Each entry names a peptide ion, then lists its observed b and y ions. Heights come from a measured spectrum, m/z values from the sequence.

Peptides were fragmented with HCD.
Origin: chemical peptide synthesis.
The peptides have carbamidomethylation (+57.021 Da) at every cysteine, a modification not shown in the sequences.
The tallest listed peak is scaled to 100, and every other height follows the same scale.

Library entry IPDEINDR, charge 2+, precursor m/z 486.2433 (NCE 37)
175.1190 29 y1
211.1441 2 b2
290.1459 3 y2
326.1711 1 b3
404.1888 17 y3
429.7012 35 y7²⁺
455.2137 4 b4
517.2729 26 y4
646.3155 56 y5
682.3406 1 b6
761.3424 100 y6
858.3952 37 y7

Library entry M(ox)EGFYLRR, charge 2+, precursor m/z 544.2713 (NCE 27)
175.1190 42 y1
277.0853 12 b2
331.2201 3 y2
334.1067 5 b3
377.7216 2 y5²⁺
406.2323 100 y6²⁺
444.3041 3 y3
470.7536 6 y7²⁺
481.1751 3 b4
607.3674 5 y4
754.4359 1 y5
811.4573 8 y6
913.4236 17 b7
940.4999 2 y7

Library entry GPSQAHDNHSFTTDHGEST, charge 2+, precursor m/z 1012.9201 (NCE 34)
155.0815 30 b2
242.1135 18 b3
370.1721 11 b4
441.2092 12 b5
516.2181 14 b10²⁺
530.2205 100 y5
578.2681 39 b6
645.2474 27 y6
693.2951 48 b7
746.2952 32 y7
748.3135 28 b14²⁺
792.8191 20 y14²⁺
807.3380 30 b8
816.8429 12 b15²⁺
828.3376 13 y15²⁺
845.3536 25 b16²⁺
847.3428 31 y8
909.8749 33 b17²⁺
935.8830 13 y17²⁺
944.3969 62 b9
953.3910 20 b18²⁺
994.4113 25 y9
1031.4290 24 b10
1081.4432 31 y10
1178.4973 28 b11
1218.5022 29 y11
1332.5450 23 y12
1447.5720 23 y13
1495.6196 50 b14
1584.6310 22 y14

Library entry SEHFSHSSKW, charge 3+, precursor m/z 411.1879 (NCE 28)
205.0972 21 y1
217.0819 24 b2
322.6612 7 y5²⁺
333.1921 12 y2
354.1408 21 b3
363.1537 16 b6²⁺
366.1772 6 y6²⁺
420.2242 10 y3
439.7114 26 y7²⁺
507.2562 38 y4
508.2408 100 y8²⁺
514.2332 16 b9²⁺
588.2413 7 b5
731.3471 10 y6
878.4155 10 y7

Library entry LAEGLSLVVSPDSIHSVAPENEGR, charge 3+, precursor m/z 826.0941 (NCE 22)
175.1190 7 y1
185.1284 23 b2
314.1711 15 b3
371.1925 24 b4
484.2766 35 b5
571.3086 19 b6
648.3206 7 y12²⁺
684.3926 25 b7
701.3213 20 y6
754.3604 33 y14²⁺
772.3584 17 y7
783.4611 31 b8
797.8764 80 y15²⁺
803.4278 7 b16²⁺
847.4106 100 y16²⁺
882.5295 15 b9
896.9448 74 y17²⁺
953.4869 29 y18²⁺
997.0029 58 y19²⁺
1053.5449 8 y20²⁺
1082.0557 12 y21²⁺
1146.5769 8 y22²⁺

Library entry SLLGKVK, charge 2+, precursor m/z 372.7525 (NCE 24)
147.1128 4 y1
201.1234 31 b2
246.1812 3 y2
272.6945 8 y5²⁺
314.2074 2 b3
329.2365 6 y6²⁺
371.2289 1 b4
374.2762 2 y3
431.2976 33 y4
499.3239 1 b5
544.3817 100 y5
598.3923 2 b6
657.4658 2 y6

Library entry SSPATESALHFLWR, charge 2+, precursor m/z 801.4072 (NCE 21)
175.1190 5 y1
272.1241 1 b3
343.1612 2 b4
361.1983 6 y2
444.2089 2 b5
474.2823 5 y3
573.2515 3 b6
621.3508 9 y4
630.3302 5 y10²⁺
660.2835 2 b7
714.3751 100 y12²⁺
731.3206 3 b8
757.8912 3 y13²⁺
758.4097 19 y5
844.4047 5 b9
871.4937 9 y6
942.5308 6 y7
981.4636 8 b10
1029.5629 11 y8
1128.5320 4 b11
1158.6055 7 y9
1241.6161 4 b12
1259.6531 3 y10
1330.6902 2 y11
1427.6954 5 b13

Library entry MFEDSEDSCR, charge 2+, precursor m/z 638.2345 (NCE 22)
175.1190 3 y1
279.1162 73 b2
335.1496 4 y2
377.1452 1 y6²⁺
408.1588 24 b3
422.1816 11 y3
499.1800 9 y8²⁺
523.1857 13 b4
537.2086 18 y4
572.7142 31 y9²⁺
610.2177 5 b5
666.2512 17 y5
739.2603 3 b6
753.2832 28 y6
854.2873 3 b7
868.3101 53 y7
941.3193 1 b8
997.3527 100 y8
1101.3500 1 b9
1144.4211 20 y9

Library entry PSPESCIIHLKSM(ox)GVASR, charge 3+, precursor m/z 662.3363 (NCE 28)
175.1190 2 y1
185.0921 28 b2
333.1881 1 y3
411.1874 2 b4
426.2238 2 y8²⁺
482.7658 4 y9²⁺
489.2780 1 y5
498.2195 1 b5
511.2422 3 b9²⁺
551.2953 7 y10²⁺
567.7842 2 b10²⁺
607.8373 3 y11²⁺
631.8317 3 b11²⁺
658.2501 1 b6
664.3794 2 y12²⁺
723.3454 7 y7
744.3947 5 y13²⁺
771.3342 1 b7
787.9107 21 y14²⁺
851.4404 6 y8
852.4320 12 y15²⁺
884.4182 3 b8
900.9584 100 y16²⁺
944.4744 20 y17²⁺
964.5244 3 y9
1101.5834 2 y10
1214.6674 1 y11

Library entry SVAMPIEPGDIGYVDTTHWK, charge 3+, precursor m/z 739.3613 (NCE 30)
147.1128 4 y1
187.1077 43 b2
258.1448 100 b3
333.1921 8 y2
389.1853 6 b4
443.7245 2 y7²⁺
470.2510 4 y3
553.7669 2 y9²⁺
571.2987 3 y4
599.3221 2 b6
610.3090 16 y10²⁺
672.3464 10 y5
744.8595 42 y13²⁺
787.3734 12 y6
809.3808 9 y14²⁺
865.9229 2 y15²⁺
886.4418 9 y7
914.4492 38 y16²⁺
942.4459 2 b18²⁺
1049.5051 4 y8
1106.5265 19 y9
1219.6106 7 y10
1391.6591 2 y12
1488.7118 26 y13
1617.7544 3 y14

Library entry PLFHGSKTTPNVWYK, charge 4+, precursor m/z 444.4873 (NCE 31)
147.1128 43 y1
211.1441 30 b2
248.1394 22 b4²⁺
276.6501 4 b5²⁺
298.1656 4 y4²⁺
310.1761 71 y2
320.1661 3 b6²⁺
323.8433 3 b9³⁺
356.1942 14 b10³⁺
358.2125 7 b3
379.5415 7 y9³⁺
384.2136 7 b7²⁺
394.2085 12 b11³⁺
403.7134 41 y6²⁺
434.7374 10 b8²⁺
454.2372 8 y7²⁺
473.2456 12 y12³⁺
485.2613 28 b9²⁺
489.2578 6 b13³⁺
495.2714 11 b4
496.2554 100 y3
522.2684 10 y13³⁺
533.7877 5 b10²⁺
552.2929 7 b5
559.9631 6 y14³⁺
568.8086 7 y9²⁺
590.8091 23 b11²⁺
595.3239 46 y4
612.3246 4 y10²⁺
639.3250 5 b6
640.3433 9 b12²⁺
640.8353 18 y11²⁺
709.3647 28 y12²⁺
709.3668 28 y5
767.4199 5 b7
806.4196 22 y6
839.4410 2 y14²⁺
907.4672 3 y7
969.5153 5 b9

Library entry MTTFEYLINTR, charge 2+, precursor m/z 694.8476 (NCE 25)
175.1190 5 y1
233.0954 37 b2
276.1666 9 y2
334.1431 9 b3
390.2096 41 y3
454.7455 1 y7²⁺
481.2115 5 b4
503.2936 56 y4
528.2797 5 y8²⁺
578.8035 12 y9²⁺
610.2542 12 b5
616.3777 52 y5
629.3273 7 y10²⁺
773.3174 6 b6
779.4410 100 y6
886.4015 6 b7
908.4836 89 y7
999.4856 2 b8
1055.5520 60 y8
1113.5286 1 b9
1156.5997 70 y9
1214.5762 1 b10
1257.6473 15 y10